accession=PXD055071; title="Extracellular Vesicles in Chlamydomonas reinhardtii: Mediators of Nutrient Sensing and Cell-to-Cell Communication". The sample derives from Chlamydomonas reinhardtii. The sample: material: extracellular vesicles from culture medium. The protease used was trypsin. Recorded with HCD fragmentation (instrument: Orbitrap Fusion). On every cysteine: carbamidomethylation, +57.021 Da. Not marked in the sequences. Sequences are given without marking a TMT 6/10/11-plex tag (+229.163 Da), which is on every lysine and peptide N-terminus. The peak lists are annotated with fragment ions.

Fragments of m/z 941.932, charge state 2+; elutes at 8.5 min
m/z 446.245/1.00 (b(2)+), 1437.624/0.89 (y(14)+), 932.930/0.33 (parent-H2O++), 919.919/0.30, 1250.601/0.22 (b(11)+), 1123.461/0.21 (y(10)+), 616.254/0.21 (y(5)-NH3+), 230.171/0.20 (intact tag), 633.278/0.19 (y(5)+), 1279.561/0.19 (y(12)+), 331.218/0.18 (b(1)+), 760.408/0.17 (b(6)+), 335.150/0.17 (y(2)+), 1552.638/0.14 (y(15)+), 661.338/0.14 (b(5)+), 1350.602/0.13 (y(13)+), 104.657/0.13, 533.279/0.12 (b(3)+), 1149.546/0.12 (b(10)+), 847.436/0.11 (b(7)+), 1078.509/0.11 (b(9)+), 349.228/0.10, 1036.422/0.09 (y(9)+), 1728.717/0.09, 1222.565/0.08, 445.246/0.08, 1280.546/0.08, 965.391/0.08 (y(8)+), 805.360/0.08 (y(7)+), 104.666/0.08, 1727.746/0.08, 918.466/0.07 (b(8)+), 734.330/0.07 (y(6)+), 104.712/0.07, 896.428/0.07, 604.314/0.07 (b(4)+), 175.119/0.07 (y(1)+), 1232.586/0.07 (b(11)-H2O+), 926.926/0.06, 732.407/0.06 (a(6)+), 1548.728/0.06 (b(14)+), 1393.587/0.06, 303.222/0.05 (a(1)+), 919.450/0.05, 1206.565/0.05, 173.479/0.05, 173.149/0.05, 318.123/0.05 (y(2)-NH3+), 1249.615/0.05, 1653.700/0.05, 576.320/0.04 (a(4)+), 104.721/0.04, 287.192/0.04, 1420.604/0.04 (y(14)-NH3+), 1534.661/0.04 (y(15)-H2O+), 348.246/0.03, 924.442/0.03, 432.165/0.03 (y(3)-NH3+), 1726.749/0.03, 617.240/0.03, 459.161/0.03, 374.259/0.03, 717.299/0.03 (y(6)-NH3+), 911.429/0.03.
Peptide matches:
* TN[+0.9840]SAGVSACATPSNCR 99%
Molecular formula: C70[13C]4H124N23[15N]O29S2
Backbone bonds with an ion: 13 of 15
Order taken from the database: P12-N14